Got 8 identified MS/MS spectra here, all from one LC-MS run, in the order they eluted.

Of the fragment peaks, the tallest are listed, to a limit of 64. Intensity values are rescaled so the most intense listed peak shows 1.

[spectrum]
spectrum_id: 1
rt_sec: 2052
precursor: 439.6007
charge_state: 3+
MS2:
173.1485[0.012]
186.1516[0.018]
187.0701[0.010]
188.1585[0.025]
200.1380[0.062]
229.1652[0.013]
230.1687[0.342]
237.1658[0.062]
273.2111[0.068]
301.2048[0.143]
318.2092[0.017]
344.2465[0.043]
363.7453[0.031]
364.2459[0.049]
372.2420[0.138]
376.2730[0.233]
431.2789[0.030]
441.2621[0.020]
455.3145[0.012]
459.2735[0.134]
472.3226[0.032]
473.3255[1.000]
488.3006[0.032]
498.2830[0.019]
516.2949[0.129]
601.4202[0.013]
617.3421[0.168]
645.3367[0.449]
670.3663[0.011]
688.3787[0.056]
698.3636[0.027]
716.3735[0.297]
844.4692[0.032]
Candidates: {"(+229.16)-AGSATGAVPK(+229.16)": "90%", "(+229.16)-AGSATAGVPK(+229.16)": "5%"}
Taxon: Mus musculus | Residues whose order the peaks leave open: G2-A4, G6-V8
Interpreted peaks for the leading candidate: 376.2730 is y1, 473.3255 is y2, 237.1658 is y2²⁺, 301.2048 is b1, 516.2949 is b4, 617.3421 is b5, 844.4692 is b8, 455.3145 is y2-H2O, 498.2830 is b4-H2O, 273.2111 is a1, 488.3006 is a4, 230.1687 is cleaved tag

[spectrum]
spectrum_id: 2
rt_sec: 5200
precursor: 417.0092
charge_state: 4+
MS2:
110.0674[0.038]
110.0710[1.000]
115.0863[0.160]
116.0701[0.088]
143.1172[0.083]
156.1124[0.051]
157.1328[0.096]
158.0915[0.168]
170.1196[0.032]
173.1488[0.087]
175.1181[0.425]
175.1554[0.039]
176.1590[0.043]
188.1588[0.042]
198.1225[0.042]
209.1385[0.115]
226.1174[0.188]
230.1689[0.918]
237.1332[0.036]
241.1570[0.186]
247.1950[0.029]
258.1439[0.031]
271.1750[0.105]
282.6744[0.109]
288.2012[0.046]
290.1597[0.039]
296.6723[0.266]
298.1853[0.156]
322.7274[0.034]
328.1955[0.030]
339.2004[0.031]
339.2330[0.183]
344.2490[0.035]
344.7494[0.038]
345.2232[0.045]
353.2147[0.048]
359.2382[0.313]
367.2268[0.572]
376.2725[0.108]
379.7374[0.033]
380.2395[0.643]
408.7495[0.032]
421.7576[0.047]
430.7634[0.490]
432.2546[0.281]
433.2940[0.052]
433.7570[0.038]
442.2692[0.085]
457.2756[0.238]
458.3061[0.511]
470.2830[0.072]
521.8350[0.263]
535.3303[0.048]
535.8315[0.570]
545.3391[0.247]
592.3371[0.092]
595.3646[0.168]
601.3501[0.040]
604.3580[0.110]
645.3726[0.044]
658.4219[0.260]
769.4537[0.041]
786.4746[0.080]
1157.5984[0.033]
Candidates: {"(+229.16)-K(+229.16)GDTPLHVAIR": "99%"}
Residues whose order the peaks leave open: K1-G2, P5-L6
Interpreted peaks: 175.1181 is y1, 288.2012 is y2, 359.2382 is y3, 458.3061 is y4, 595.3646 is y5, 298.1853 is y5²⁺, 322.7274 is b2²⁺, 380.2395 is b3²⁺, 430.7634 is b4²⁺, 535.8315 is b6²⁺, 604.3580 is b7²⁺, 158.0915 is y1-NH3, 271.1750 is y2-NH3, 421.7576 is b4-H2O²⁺, 470.2830 is b5-H2O²⁺, 209.1385 is internal HV-CO, 237.1332 is internal HV, 110.0710 is Imm-H, 230.1689 is cleaved tag
Likely also present: (+229.16)-HPQLLSGIR, 3+, precursor 417.26. Ions: 345.2232 is y3, 432.2546 is y4, 545.3391 is y5, 592.3371 is b3, 658.4219 is y6, 786.4746 is y7

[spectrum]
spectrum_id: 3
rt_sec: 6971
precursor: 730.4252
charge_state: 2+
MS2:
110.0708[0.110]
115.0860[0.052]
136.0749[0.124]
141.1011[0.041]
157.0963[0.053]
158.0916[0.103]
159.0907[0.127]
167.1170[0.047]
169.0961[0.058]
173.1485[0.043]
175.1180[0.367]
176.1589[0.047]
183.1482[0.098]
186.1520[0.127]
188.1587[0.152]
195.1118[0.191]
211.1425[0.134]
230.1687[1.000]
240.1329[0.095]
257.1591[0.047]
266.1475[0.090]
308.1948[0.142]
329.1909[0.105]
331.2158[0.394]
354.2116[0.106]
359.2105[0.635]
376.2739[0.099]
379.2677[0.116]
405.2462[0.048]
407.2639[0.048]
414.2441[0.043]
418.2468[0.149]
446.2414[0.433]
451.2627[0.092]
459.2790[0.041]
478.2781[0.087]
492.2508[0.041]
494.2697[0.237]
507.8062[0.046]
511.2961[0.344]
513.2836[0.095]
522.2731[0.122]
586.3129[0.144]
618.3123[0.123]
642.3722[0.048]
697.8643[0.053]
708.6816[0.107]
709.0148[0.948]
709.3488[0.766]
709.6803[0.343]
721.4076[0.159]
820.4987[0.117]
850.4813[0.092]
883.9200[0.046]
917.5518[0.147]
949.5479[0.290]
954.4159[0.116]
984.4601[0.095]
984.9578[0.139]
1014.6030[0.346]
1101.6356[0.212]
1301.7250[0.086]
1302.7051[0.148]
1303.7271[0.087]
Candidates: {"(+229.16)-ESPPPLVPPAAR": "99%"}
Taxon: Rattus norvegicus | Residues whose order the peaks leave open: P5-L6, P9-A11
Interpreted peaks: 175.1180 is y1, 414.2441 is y4, 511.2961 is y5, 820.4987 is y8, 917.5518 is y9, 459.2790 is y9²⁺, 1014.6030 is y10, 507.8062 is y10²⁺, 1101.6356 is y11, 359.2105 is b1, 446.2414 is b2, 850.4813 is b6, 949.5479 is b7, 158.0916 is y1-NH3, 494.2697 is y5-NH3, 331.2158 is a1, 418.2468 is a2, 240.1329 is internal PAA, 266.1475 is internal PPA, 308.1948 is internal PPL, 405.2462 is internal PPPL, 407.2639 is internal PPLV, 230.1687 is cleaved tag

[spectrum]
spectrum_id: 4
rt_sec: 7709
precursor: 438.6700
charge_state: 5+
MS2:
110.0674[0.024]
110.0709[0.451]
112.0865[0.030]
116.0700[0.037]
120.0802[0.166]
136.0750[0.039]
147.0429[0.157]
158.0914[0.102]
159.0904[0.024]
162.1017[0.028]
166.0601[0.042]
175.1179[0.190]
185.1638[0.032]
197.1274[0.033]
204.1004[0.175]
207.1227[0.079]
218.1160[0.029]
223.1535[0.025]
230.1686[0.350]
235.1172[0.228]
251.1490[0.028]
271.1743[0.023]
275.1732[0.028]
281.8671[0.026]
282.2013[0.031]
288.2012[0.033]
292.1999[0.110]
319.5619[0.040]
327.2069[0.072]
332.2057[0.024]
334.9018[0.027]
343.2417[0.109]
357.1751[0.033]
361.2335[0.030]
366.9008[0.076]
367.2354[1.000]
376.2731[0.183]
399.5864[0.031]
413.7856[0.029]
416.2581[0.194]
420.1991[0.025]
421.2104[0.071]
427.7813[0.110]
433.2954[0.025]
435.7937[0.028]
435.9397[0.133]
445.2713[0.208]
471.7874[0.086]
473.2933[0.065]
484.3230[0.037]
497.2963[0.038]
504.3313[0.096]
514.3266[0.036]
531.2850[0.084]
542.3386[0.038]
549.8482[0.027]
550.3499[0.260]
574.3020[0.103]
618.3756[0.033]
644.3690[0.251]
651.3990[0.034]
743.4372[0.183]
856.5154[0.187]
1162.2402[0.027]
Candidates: {"(+229.16)-RAGK(+229.16)LDPHLVLDQLR": "99%"}
Residues whose order the peaks leave open: R1-G3, K4-D6
Interpreted peaks: 175.1179 is y1, 288.2012 is y2, 416.2581 is y3, 531.2850 is y4, 644.3690 is y5, 743.4372 is y6, 856.5154 is y7, 497.2963 is y8²⁺, 514.3266 is b3, 550.3499 is b6²⁺, 367.2354 is b6³⁺, 399.5864 is b7³⁺, 445.2713 is b8³⁺, 158.0914 is y1-NH3, 271.1743 is y2-NH3, 427.7813 is b4-NH3²⁺, 484.3230 is b5-NH3²⁺, 207.1227 is internal PH-CO, 223.1535 is internal HL-CO, 235.1172 is internal PH, 251.1490 is internal HL, 357.1751 is internal LDQ, 110.0709 is Imm-H, 112.0865 is Imm-R-NH3, 230.1686 is cleaved tag

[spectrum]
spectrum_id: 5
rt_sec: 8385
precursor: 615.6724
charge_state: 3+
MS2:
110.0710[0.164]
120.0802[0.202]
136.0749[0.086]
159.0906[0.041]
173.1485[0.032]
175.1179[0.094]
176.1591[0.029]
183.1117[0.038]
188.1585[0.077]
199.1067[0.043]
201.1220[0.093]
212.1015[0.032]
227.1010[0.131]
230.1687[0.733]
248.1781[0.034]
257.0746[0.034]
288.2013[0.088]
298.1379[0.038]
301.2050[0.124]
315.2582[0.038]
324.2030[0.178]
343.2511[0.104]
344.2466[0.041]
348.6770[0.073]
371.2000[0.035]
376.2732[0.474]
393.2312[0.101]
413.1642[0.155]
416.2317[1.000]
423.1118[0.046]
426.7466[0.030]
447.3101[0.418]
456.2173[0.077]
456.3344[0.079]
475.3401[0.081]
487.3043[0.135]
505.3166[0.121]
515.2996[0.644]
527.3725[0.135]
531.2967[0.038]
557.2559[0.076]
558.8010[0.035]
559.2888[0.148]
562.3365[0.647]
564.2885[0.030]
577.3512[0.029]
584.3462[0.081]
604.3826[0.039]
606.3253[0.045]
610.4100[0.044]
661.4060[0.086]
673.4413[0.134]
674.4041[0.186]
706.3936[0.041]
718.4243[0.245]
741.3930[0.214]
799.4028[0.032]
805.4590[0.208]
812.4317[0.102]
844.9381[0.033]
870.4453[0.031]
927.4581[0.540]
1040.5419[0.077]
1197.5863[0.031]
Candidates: {"(+229.16)-ADVPEADLSGVDAK(+229.16)": "90%"}
Residues whose order the peaks leave open: P4-E5
Interpreted peaks: 376.2732 is y1, 447.3101 is y2, 562.3365 is y3, 661.4060 is y4, 718.4243 is y5, 805.4590 is y6, 301.2050 is b1, 416.2317 is b2, 515.2996 is b3, 741.3930 is b5, 812.4317 is b6, 927.4581 is b7, 1040.5419 is b8, 487.3043 is a3, 183.1117 is internal LS-H2O, 199.1067 is internal PE-CO, 201.1220 is internal LS, 227.1010 is internal PE, 298.1379 is internal PEA, 413.1642 is internal PEAD, 230.1687 is cleaved tag

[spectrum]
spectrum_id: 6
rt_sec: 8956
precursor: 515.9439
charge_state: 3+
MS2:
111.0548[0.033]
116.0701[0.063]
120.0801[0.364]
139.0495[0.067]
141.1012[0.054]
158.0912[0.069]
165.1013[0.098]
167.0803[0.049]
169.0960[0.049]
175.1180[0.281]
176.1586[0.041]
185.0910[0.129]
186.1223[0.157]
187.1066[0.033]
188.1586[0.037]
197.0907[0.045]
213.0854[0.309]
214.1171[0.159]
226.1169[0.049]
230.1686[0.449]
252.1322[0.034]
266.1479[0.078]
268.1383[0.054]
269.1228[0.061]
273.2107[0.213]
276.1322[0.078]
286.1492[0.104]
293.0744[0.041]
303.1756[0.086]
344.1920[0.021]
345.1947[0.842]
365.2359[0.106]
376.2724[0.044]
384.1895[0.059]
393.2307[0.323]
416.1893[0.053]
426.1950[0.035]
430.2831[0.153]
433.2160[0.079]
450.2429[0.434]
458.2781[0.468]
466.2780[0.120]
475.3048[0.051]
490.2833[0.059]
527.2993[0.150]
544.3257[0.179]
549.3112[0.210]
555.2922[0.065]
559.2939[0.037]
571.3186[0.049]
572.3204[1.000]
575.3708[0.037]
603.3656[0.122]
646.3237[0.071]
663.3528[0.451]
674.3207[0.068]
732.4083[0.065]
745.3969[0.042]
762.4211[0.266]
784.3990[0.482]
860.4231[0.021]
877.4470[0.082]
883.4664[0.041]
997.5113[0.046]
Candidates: {"(+229.16)-DLNPDVNVFQR": "99%"}
Residues whose order the peaks leave open: none
Interpreted peaks: 175.1180 is y1, 303.1756 is y2, 450.2429 is y3, 549.3112 is y4, 663.3528 is y5, 762.4211 is y6, 877.4470 is y7, 345.1947 is b1, 458.2781 is b2, 572.3204 is b3, 784.3990 is b5, 883.4664 is b6, 997.5113 is b7, 158.0912 is y1-NH3, 286.1492 is y2-NH3, 433.2160 is y3-NH3, 646.3237 is y5-NH3, 745.3969 is y6-NH3, 860.4231 is y7-NH3, 555.2922 is b3-NH3, 430.2831 is a2, 544.3257 is a3, 185.0910 is internal PD-CO, 186.1223 is internal VN-CO, 213.0854 is internal PD, 214.1171 is internal VN, 276.1322 is internal FQ, 426.1950 is internal NPDV, 120.0801 is Imm-F, 230.1686 is cleaved tag

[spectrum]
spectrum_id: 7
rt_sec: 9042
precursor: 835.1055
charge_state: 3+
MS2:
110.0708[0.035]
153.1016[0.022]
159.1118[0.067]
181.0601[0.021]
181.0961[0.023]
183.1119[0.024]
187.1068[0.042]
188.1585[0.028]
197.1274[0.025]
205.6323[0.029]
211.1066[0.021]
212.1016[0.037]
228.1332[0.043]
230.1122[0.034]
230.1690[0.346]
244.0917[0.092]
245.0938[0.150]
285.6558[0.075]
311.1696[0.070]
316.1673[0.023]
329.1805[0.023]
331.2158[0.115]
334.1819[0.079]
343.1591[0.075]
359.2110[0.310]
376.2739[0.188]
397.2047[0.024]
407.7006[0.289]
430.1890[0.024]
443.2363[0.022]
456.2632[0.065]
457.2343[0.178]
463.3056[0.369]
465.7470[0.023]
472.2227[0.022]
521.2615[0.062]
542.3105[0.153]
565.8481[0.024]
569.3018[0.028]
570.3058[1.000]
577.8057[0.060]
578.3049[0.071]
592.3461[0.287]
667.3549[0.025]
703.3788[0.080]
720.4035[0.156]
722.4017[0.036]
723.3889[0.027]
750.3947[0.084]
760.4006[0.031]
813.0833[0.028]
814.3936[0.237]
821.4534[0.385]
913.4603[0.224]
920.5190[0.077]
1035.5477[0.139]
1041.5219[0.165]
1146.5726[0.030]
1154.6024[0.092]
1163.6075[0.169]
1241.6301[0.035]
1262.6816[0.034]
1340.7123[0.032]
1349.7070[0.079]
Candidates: {"(+229.16)-EPNPM(+15.99)VQLSVQDVTQESK(+229.16)": "99%"}
Taxon: Rattus norvegicus | Residues whose order the peaks leave open: none
Interpreted peaks: 376.2739 is y1, 463.3056 is y2, 592.3461 is y3, 720.4035 is y4, 821.4534 is y5, 920.5190 is y6, 1035.5477 is y7, 1163.6075 is y8, 1262.6816 is y9, 1349.7070 is y10, 359.2110 is b1, 456.2632 is b2, 570.3058 is b3, 667.3549 is b4, 814.3936 is b5, 913.4603 is b6, 1041.5219 is b7, 1154.6024 is b8, 1241.6301 is b9, 1340.7123 is b10, 703.3788 is y4-NH3, 1146.5726 is y8-NH3, 723.3889 is y11-NH3²⁺, 750.3947 is b5-CH4SO, 331.2158 is a1, 542.3105 is a3, 159.1118 is internal SV-CO, 187.1068 is internal SV, 212.1016 is internal PN, 228.1332 is internal VQ, 230.1122 is internal TQ, 244.0917 is internal QD, 245.0938 is internal PM(+15.99), 311.1696 is internal QLS-H2O, 329.1805 is internal QLS, 343.1591 is internal VQD, 430.1890 is internal SVQD, 472.2227 is internal PM(+15.99)VQ, 230.1690 is cleaved tag

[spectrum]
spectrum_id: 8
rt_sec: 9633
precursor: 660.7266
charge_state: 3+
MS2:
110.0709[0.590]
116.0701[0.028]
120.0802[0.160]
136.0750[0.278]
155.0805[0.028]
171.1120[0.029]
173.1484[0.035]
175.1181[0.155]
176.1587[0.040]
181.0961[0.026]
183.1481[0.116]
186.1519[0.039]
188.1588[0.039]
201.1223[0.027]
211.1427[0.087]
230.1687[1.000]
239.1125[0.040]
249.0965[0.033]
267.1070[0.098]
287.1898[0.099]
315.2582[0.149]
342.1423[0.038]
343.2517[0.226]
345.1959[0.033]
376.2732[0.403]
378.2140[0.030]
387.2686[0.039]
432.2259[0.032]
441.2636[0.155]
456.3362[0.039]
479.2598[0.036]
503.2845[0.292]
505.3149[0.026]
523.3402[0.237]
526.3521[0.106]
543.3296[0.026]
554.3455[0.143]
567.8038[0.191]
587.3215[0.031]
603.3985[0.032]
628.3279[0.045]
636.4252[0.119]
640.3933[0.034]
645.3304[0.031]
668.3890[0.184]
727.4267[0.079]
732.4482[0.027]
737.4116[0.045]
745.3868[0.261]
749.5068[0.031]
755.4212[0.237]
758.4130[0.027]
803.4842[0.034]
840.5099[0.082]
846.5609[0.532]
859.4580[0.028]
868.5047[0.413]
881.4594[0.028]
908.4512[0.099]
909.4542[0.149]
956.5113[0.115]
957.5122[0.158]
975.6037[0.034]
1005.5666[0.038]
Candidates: {"(+229.16)-GPGLNSIHEPLLFK(+229.16)": "99%"}
Residues whose order the peaks leave open: P2-G3
Interpreted peaks: 376.2732 is y1, 523.3402 is y2, 636.4252 is y3, 749.5068 is y4, 846.5609 is y5, 975.6037 is y6, 287.1898 is b1, 441.2636 is b3, 554.3455 is b4, 668.3890 is b5, 755.4212 is b6, 868.5047 is b7, 1005.5666 is b8, 503.2845 is b8²⁺, 567.8038 is b9²⁺, 737.4116 is b6-H2O, 526.3521 is a4, 640.3933 is a5, 727.4267 is a6, 840.5099 is a7, 155.0805 is internal PG, 171.1120 is internal GL, 183.1481 is internal PL-CO, 201.1223 is internal SI, 211.1427 is internal PL, 239.1125 is internal HE-CO, 249.0965 is internal HE-H2O, 267.1070 is internal HE, 110.0709 is Imm-H, 120.0802 is Imm-F, 230.1687 is cleaved tag

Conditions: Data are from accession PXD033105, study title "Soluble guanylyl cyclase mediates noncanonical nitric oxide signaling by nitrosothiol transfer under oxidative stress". The study covers Mus musculus and Rattus norvegicus. The protein sample was treated with trypsin for digestion. Data were collected on Q Exactive HF.